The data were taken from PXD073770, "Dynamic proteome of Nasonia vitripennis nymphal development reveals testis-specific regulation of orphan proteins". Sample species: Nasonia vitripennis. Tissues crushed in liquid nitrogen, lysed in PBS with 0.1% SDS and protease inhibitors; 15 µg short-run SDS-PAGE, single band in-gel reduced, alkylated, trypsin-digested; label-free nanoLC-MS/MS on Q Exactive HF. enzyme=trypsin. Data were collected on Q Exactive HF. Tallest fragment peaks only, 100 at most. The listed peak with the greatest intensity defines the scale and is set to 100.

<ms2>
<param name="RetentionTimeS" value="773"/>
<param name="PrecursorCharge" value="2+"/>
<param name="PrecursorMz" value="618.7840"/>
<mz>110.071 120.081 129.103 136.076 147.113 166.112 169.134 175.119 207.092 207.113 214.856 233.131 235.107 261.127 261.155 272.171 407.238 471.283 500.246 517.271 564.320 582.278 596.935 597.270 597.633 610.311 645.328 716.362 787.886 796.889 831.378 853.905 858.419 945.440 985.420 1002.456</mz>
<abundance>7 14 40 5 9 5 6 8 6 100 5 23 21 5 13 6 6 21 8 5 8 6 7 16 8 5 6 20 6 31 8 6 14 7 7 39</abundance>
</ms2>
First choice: SFGNDAQQQNK (confidence 99%)
Modifications: none
Molecular formula: C50H77N17O20
Mass error: +0.3 ppm
Share of listed intensity explained: 56%
Bonds covered: 7 of 10
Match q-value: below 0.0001
Protein match: Uncharacterized protein (100117990, A0A7M7HCH8)
Species: Nasonia vitripennis
Measured neutral mass: 1235.553 Da
Residues whose order the peaks leave open: S1-F2, N4-D5
Fragment ions: 147.113 -> y1; 261.155 -> y2; 517.271 -> y4; 645.328 -> y5; 716.362 -> y6; 945.440 -> y8; 1002.456 -> y9; 235.107 -> b2; 129.103 -> y1-H2O; 500.246 -> y4-NH3; 207.113 -> a2; 120.081 -> imm F